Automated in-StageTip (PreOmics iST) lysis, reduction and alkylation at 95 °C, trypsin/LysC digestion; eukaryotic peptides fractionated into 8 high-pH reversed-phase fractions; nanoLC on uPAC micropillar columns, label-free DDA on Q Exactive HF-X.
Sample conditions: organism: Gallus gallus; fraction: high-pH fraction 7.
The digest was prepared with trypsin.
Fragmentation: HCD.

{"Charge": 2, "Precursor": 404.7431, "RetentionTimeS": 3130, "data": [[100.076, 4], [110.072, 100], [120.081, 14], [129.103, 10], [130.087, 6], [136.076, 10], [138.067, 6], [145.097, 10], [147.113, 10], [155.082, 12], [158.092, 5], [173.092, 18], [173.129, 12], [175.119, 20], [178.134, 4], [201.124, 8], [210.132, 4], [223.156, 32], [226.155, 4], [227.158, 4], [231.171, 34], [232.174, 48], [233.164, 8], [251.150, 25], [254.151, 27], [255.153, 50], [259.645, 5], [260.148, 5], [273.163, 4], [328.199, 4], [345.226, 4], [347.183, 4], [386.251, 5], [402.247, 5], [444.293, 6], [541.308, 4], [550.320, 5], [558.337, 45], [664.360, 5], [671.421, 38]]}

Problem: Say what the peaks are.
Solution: 175.119 y1; 345.226 y3; 444.293 y4; 558.337 y5; 671.421 y6; 251.150 b2; 158.092 y1-NH3; 328.199 y3-NH3; 541.308 y5-NH3; 347.183 b3-H2O; 223.156 a2; 110.072 immonium H

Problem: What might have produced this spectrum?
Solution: HLNVGLR [99%]